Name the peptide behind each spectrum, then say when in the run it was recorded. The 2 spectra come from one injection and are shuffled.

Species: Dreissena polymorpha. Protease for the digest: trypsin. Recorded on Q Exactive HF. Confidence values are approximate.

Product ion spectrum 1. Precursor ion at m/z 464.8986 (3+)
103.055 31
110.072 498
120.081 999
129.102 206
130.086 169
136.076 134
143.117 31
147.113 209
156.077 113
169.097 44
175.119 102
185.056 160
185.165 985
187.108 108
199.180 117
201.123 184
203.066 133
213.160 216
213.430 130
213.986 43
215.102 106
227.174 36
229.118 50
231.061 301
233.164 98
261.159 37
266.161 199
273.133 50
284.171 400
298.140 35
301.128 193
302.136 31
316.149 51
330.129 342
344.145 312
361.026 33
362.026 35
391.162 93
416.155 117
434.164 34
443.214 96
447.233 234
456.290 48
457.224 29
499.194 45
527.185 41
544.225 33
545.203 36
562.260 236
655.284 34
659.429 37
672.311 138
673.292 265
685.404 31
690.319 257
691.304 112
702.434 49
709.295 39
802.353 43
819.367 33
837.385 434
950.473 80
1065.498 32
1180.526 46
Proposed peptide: LVDDLFQN[Deamidated]YHK
Match confidence: almost certain
Fragment ions:
147.113	y(1) +K
284.171	y(2) +H
447.233	y(3) +Y
562.260	y(4) +N[Deamidated]
690.319	y(5) +Q
837.385	y(6) +F
950.473	y(7) +L
1065.498	y(8) +D
1180.526	y(9) +D
213.160	b(2) +LV
443.214	b(4) +DD
129.102	y(1)-18
130.086	y(1)-17
266.161	y(2)-18
673.292	y(5)-17
185.165	a(2)
187.108	internal VD-28
201.123	internal DL-28
203.066	internal DD-28
215.102	internal VD
229.118	internal DL
231.061	internal DD
233.164	internal LF-28
261.159	internal LF
273.133	internal YH-28
301.128	internal YH
330.129	internal VDD
344.145	internal DDL
391.162	internal FQN[Deamidated]
416.155	internal N[Deamidated]YH
110.072	immonium H
120.081	immonium F
136.076	immonium Y
Elution time: 57.3 minutes

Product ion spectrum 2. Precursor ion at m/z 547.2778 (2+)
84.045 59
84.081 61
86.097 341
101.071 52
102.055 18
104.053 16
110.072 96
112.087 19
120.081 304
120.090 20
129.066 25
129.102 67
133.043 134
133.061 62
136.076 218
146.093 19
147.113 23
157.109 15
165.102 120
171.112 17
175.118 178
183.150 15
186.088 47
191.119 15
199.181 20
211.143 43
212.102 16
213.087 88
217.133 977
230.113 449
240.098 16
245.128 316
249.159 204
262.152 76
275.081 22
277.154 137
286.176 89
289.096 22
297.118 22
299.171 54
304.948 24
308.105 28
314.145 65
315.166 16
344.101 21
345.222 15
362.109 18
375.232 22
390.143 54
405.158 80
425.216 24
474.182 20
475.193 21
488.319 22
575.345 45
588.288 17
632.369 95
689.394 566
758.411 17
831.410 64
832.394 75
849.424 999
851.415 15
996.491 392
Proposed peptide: PFC[Carbamidomethyl]GGSLISR
Match confidence: almost certain
Fragment ions:
175.118	y(1) +R
262.152	y(2) +S
375.232	y(3) +I
488.319	y(4) +L
575.345	y(5) +S
632.369	y(6) +G
689.394	y(7) +G
849.424	y(8) +C[Carbamidomethyl]
425.216	y(8)^2
996.491	y(9) +F
245.128	b(2) +PF
405.158	b(3) +C[Carbamidomethyl]
832.394	b(8)
157.109	y(1)-18
831.410	y(8)-18
217.133	a(2)
275.081	internal C[Carbamidomethyl]GG
308.105	internal FC[Carbamidomethyl]
315.166	internal GGSL
362.109	internal C[Carbamidomethyl]GGS
86.097	immonium L/I
112.087	immonium R-17
120.081	immonium F
133.043	immonium C(cam)
Elution time: 47.0 minutes